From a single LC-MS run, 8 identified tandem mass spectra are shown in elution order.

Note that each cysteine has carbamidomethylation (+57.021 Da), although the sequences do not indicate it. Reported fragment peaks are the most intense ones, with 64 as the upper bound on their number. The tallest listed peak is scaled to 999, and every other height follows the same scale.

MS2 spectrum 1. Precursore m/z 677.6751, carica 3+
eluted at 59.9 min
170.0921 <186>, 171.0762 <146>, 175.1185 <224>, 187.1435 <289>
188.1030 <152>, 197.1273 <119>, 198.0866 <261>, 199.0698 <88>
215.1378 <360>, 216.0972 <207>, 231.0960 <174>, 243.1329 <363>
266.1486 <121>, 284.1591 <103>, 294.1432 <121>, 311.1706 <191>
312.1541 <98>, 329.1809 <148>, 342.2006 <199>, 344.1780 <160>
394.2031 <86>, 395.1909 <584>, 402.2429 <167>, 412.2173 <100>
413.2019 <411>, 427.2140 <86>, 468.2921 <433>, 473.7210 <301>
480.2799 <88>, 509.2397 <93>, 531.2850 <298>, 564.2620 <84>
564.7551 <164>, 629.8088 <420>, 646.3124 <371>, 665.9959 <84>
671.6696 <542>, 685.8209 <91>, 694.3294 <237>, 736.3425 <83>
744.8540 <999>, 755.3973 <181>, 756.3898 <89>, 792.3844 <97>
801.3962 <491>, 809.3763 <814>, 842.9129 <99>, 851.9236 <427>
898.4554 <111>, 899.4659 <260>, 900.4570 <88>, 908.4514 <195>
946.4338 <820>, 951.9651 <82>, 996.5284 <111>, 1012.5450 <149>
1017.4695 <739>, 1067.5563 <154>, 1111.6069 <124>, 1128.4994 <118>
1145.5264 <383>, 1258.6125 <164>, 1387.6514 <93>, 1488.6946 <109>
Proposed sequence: QSLTLTELQAHYDEVQR (firm)
Mods: none; Precursor mass error: -1.7 ppm; Bond coverage: 14 of 16
Matched peaks: 175.1185 is y1; 402.2429 is y3; 531.2850 is y4; 266.1486 is y4²⁺; 646.3124 is y5; 809.3763 is y6; 946.4338 is y7; 473.7210 is y7²⁺; 1017.4695 is y8; 509.2397 is y8²⁺; 1145.5264 is y9; 1258.6125 is y10; 629.8088 is y10²⁺; 1387.6514 is y11; 694.3294 is y11²⁺; 1488.6946 is y12; 744.8540 is y12²⁺; 801.3962 is y13²⁺; 851.9236 is y14²⁺; 908.4514 is y15²⁺; 216.0972 is b2; 329.1809 is b3; 1128.4994 is y9-NH3; 564.2620 is y9-H2O²⁺; 564.7551 is y9-NH3²⁺; 685.8209 is y11-NH3²⁺; 736.3425 is y12-NH3²⁺; 792.3844 is y13-H2O²⁺; 842.9129 is y14-H2O²⁺; 198.0866 is b2-H2O; 199.0698 is b2-NH3; 311.1706 is b3-H2O; 312.1541 is b3-NH3; 412.2173 is b4-H2O; 413.2019 is b4-NH3; 755.3973 is b7-H2O; 996.5284 is b9-H2O; 188.1030 is a2; 671.6696 is precursor-H2O³⁺; 187.1435 is internal-LT-CO; 197.1273 is internal-LT-H2O; 215.1378 is internal-LT; 231.0960 is internal-TE; 243.1329 is internal-EL; 344.1780 is internal-LTE

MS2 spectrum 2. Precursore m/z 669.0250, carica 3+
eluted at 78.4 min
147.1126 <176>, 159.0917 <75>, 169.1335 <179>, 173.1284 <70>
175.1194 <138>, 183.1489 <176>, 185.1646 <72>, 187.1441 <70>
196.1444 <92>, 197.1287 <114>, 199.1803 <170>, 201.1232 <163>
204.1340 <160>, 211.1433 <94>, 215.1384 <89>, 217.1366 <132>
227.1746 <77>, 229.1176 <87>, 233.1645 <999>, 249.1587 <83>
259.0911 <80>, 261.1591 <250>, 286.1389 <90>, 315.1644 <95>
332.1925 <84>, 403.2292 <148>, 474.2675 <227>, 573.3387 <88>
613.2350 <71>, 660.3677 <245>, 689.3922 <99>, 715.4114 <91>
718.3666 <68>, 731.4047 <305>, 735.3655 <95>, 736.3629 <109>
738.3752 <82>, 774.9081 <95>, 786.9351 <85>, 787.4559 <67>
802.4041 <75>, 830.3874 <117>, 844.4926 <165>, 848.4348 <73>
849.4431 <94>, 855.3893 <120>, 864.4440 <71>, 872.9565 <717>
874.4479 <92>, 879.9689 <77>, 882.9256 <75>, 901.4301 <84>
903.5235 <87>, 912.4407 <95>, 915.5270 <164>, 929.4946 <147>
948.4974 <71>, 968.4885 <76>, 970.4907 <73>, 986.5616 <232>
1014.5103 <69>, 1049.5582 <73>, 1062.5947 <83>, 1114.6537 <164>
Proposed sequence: FLGDEETVKAAIASVAAQGK (firm)
Mods: none; Precursor mass error: +0.2 ppm; Bond coverage: 15 of 19
Matched peaks: 147.1126 is y1; 204.1340 is y2; 332.1925 is y3; 403.2292 is y4; 474.2675 is y5; 573.3387 is y6; 660.3677 is y7; 731.4047 is y8; 844.4926 is y9; 915.5270 is y10; 986.5616 is y11; 1114.6537 is y12; 786.9351 is y16²⁺; 872.9565 is y18²⁺; 929.4946 is y19²⁺; 261.1591 is b2; 315.1644 is y3-NH3; 864.4440 is y18-NH3²⁺; 233.1645 is a2; 173.1284 is internal-TV-CO; 201.1232 is internal-TV; 259.0911 is internal-EE; 286.1389 is internal-LGD

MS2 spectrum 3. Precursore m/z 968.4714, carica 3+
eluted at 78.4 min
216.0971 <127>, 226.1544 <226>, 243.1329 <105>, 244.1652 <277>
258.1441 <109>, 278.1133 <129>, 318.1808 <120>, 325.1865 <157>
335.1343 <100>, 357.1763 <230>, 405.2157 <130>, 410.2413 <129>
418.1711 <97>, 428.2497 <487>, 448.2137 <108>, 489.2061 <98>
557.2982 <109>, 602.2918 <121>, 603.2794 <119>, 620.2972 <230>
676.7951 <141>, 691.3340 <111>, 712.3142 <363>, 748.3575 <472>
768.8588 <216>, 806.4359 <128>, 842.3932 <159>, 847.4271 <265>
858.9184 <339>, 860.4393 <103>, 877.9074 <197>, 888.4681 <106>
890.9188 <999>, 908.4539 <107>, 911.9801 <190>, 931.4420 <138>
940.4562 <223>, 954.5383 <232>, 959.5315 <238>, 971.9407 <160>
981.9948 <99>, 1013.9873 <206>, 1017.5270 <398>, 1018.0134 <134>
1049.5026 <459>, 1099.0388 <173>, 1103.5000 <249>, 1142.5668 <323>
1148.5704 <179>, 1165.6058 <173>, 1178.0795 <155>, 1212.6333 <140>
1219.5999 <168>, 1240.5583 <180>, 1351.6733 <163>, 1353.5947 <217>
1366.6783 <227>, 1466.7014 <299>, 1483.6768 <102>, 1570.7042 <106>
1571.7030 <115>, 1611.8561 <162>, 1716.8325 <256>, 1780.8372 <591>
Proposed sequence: IGYNTASVAFVPISGWHGDNM(ox)LEPSPK (firm)
Mods: oxidation on M21; Precursor mass error: -1.2 ppm; Bond coverage: 17 of 26
Matched peaks: 244.1652 is y2; 428.2497 is y4; 557.2982 is y5; 931.4420 is y8; 1103.5000 is y10; 1240.5583 is y11; 1483.6768 is y13; 1570.7042 is y14; 842.3932 is y15²⁺; 1780.8372 is y16; 890.9188 is y16²⁺; 940.4562 is y17²⁺; 1013.9873 is y18²⁺; 1049.5026 is y19²⁺; 1099.0388 is y20²⁺; 1142.5668 is y21²⁺; 1178.0795 is y22²⁺; 448.2137 is b4; 620.2972 is b6; 226.1544 is y2-H2O; 410.2413 is y4-H2O; 1716.8325 is y16-CH4SO; 858.9184 is y16-CH4SO²⁺; 908.4539 is y17-CH4SO²⁺; 981.9948 is y18-CH4SO²⁺; 1219.5999 is y23-H2O²⁺; 602.2918 is b6-H2O; 603.2794 is b6-NH3; 216.0971 is internal-NT; 243.1329 is internal-LE; 258.1441 is internal-ASV; 278.1133 is internal-YN; 318.1808 is internal-VAF; 335.1343 is internal-GYN; 405.2157 is internal-SVAF; 1571.7030 is y14 M+1

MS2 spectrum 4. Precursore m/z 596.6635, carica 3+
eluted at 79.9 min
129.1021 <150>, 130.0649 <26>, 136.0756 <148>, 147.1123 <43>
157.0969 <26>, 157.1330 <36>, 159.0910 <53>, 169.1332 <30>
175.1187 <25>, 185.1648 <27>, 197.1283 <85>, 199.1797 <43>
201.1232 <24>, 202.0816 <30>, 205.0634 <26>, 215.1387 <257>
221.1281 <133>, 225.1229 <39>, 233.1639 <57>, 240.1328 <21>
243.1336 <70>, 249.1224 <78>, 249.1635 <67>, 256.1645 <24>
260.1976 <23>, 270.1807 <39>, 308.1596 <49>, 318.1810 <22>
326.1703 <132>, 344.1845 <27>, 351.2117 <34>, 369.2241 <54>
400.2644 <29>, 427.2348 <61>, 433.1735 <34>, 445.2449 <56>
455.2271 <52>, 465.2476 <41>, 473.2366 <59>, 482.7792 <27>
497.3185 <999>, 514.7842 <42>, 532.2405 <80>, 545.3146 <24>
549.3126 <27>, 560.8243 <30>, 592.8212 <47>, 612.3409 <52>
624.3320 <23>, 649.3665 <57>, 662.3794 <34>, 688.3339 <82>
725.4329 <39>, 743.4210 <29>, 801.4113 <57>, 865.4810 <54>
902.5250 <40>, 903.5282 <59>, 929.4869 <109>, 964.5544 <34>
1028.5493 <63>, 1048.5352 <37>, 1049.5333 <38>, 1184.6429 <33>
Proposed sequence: ELTFIGVVGM(ox)LDPPRK (firm)
Mods: oxidation on M10; Precursor mass error: +2.0 ppm; Bond coverage: 11 of 15
Matched peaks: 147.1123 is y1; 400.2644 is y3; 497.3185 is y4; 249.1635 is y4²⁺; 612.3409 is y5; 725.4329 is y6; 929.4869 is y8; 465.2476 is y8²⁺; 1028.5493 is y9; 514.7842 is y9²⁺; 1184.6429 is y11; 592.8212 is y11²⁺; 649.3665 is y12²⁺; 243.1336 is b2; 344.1845 is b3; 129.1021 is y1-H2O; 964.5544 is y9-CH4SO; 482.7792 is y9-CH4SO²⁺; 560.8243 is y11-CH4SO²⁺; 225.1229 is b2-H2O; 326.1703 is b3-H2O; 473.2366 is b4-H2O; 215.1387 is a2; 157.0969 is internal-GV; 205.0634 is internal-GM(ox); 221.1281 is internal-TF-CO; 249.1224 is internal-TF; 256.1645 is internal-GVV; 270.1807 is internal-IGV; 318.1810 is internal-FIG; 351.2117 is internal-PPR; 433.1735 is internal-GM(ox)LD

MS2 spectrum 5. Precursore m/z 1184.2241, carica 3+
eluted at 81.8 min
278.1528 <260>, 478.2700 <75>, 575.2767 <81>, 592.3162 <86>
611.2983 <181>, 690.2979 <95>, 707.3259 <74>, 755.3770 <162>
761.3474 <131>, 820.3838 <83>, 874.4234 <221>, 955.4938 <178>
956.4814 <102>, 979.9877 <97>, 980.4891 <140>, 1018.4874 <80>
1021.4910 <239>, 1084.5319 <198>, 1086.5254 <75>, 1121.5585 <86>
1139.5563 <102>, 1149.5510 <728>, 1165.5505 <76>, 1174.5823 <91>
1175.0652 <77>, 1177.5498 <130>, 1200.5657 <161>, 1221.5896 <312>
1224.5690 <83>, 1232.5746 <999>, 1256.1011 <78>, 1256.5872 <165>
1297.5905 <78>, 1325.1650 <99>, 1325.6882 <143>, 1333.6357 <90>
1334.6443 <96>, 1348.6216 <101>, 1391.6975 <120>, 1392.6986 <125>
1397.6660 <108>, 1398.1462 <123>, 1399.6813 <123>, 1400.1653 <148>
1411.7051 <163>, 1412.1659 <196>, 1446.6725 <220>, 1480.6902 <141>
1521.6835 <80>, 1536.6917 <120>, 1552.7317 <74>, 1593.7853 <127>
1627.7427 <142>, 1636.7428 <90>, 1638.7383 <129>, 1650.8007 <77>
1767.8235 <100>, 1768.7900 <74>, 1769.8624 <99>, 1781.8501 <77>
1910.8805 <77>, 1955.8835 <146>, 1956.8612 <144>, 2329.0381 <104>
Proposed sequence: FRCPEALFQPSFLGM(ox)EACGIHETTYNSIMK (good)
Mods: oxidation on M15; Precursor mass error: +8.9 ppm; Bond coverage: 15 of 29
Matched peaks: 278.1528 is y2; 478.2700 is y4; 592.3162 is y5; 755.3770 is y6; 1086.5254 is y9; 690.2979 is b5; 761.3474 is b6; 874.4234 is b7; 1021.4910 is b8; 1149.5510 is b9; 575.2767 is b9²⁺; 1333.6357 is b11; 1480.6902 is b12; 1593.7853 is b13; 1650.8007 is b14; 1297.5905 is b22²⁺; 1536.6917 is y13-NH3; 1256.5872 is y22-H2O²⁺; 1224.5690 is b21-NH3²⁺; 1121.5585 is a9; 1334.6443 is b11 M+1

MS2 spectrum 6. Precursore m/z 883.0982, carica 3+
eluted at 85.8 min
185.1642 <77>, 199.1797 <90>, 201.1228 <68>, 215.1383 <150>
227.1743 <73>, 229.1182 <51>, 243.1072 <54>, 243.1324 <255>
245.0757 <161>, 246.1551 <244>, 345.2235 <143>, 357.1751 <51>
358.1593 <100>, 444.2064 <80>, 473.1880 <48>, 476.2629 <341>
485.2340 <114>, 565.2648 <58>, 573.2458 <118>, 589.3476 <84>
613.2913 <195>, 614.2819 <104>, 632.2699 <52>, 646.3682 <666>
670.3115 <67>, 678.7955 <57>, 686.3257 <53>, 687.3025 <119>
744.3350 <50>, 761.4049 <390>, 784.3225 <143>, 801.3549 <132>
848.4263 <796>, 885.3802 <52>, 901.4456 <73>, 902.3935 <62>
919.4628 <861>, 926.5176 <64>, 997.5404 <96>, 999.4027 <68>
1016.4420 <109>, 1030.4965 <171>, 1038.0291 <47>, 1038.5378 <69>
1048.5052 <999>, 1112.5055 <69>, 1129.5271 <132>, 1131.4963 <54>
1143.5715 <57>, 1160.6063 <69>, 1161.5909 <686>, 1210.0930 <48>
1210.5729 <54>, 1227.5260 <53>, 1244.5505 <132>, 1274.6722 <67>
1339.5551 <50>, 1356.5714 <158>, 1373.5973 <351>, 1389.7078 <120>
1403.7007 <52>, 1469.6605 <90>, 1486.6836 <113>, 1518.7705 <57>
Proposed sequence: IENQQGMTNLDEIIEASDGIMVAR (firm)
Mods: none; Precursor mass error: +3.7 ppm; Bond coverage: 20 of 23
Matched peaks: 246.1551 is y2; 345.2235 is y3; 476.2629 is y4; 589.3476 is y5; 646.3682 is y6; 848.4263 is y8; 919.4628 is y9; 1048.5052 is y10; 1161.5909 is y11; 1274.6722 is y12; 243.1324 is b2; 357.1751 is b3; 485.2340 is b4; 613.2913 is b5; 670.3115 is b6; 801.3549 is b7; 902.3935 is b8; 1016.4420 is b9; 1129.5271 is b10; 1244.5505 is b11; 1373.5973 is b12; 1486.6836 is b13; 901.4456 is y9-H2O; 1030.4965 is y10-H2O; 1143.5715 is y11-H2O; 784.3225 is b7-NH3; 885.3802 is b8-NH3; 1112.5055 is b10-NH3; 1227.5260 is b11-NH3; 1356.5714 is b12-NH3; 1469.6605 is b13-NH3; 215.1383 is a2; 199.1797 is internal-II-CO; 201.1228 is internal-LD-CO; 227.1743 is internal-II; 229.1182 is internal-LD; 243.1072 is internal-NQ; 245.0757 is internal-DE; 358.1593 is internal-LDE; 444.2064 is internal-TNLD

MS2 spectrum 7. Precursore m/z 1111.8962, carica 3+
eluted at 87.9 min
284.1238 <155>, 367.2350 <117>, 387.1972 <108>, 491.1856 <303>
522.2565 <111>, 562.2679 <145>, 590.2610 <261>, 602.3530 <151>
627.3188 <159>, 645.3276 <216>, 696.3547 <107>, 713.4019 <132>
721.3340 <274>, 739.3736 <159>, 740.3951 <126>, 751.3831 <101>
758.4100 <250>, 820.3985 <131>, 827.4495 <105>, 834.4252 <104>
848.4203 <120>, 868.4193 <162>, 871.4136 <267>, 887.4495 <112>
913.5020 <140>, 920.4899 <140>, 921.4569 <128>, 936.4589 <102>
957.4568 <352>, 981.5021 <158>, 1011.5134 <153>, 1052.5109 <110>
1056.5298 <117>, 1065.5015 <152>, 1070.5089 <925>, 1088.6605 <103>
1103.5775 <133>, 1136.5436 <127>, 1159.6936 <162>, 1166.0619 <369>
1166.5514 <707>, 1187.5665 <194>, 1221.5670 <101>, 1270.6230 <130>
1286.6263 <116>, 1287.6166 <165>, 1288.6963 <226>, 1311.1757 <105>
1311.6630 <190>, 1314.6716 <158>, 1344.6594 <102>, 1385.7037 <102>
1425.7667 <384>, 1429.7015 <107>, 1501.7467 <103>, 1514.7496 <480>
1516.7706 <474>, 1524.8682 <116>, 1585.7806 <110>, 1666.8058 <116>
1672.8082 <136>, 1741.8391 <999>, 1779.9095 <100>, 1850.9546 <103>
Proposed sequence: DSVPSNLNQLLETLHSAPFSIPETENIPDR (good)
Mods: none; Precursor mass error: +4.3 ppm; Bond coverage: 8 of 29
Matched peaks: 387.1972 is y3; 1070.5089 is y9; 1270.6230 is y11; 1514.7496 is y13; 1585.7806 is y14; 1672.8082 is y15; 1311.1757 is y23²⁺; 1516.7706 is y27²⁺; 1011.5134 is y27³⁺; 1052.5109 is y9-H2O; 1166.5514 is y10-NH3; 284.1238 is b3-H2O

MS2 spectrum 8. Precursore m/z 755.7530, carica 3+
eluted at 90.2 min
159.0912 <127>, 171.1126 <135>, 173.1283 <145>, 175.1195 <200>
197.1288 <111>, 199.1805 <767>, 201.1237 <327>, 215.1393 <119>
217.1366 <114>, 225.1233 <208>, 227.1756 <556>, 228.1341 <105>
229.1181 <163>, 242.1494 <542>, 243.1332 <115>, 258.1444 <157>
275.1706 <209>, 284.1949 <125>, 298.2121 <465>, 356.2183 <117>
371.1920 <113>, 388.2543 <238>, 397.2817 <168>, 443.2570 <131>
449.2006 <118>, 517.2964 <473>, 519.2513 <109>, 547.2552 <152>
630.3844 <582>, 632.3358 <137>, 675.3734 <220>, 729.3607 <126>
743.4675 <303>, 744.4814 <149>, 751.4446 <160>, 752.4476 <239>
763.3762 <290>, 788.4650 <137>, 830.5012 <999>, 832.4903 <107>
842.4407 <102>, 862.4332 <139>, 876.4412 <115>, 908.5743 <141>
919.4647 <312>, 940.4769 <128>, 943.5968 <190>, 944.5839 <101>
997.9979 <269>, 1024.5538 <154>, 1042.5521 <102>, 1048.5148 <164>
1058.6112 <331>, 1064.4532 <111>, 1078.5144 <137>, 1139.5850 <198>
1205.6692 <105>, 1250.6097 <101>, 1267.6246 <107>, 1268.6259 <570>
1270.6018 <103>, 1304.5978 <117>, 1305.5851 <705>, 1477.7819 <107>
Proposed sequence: IIAVYDLGGGTFDISILEIQK (firm)
Mods: none; Precursor mass error: +3.0 ppm; Bond coverage: 14 of 20
Matched peaks: 275.1706 is y2; 388.2543 is y3; 517.2964 is y4; 630.3844 is y5; 743.4675 is y6; 830.5012 is y7; 943.5968 is y8; 1058.6112 is y9; 1205.6692 is y10; 1477.7819 is y14; 227.1756 is b2; 298.2121 is b3; 397.2817 is b4; 675.3734 is b6; 788.4650 is b7; 258.1444 is y2-NH3; 1042.5521 is b11-H2O; 199.1805 is a2; 171.1126 is internal-AV; 173.1283 is internal-IS-CO; 201.1237 is internal-IS; 215.1393 is internal-LE-CO; 225.1233 is internal-LE-H2O; 228.1341 is internal-LGG; 229.1181 is internal-DL; 242.1494 is internal-IQ; 243.1332 is internal-LE; 284.1949 is internal-IAV; 356.2183 is internal-ILE; 371.1920 is internal-EIQ; 449.2006 is internal-AVYD

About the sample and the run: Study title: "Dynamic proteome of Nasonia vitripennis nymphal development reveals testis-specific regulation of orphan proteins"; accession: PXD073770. Species sampled: Nasonia vitripennis. Digest: trypsin. Spectra were acquired on Q Exactive HF.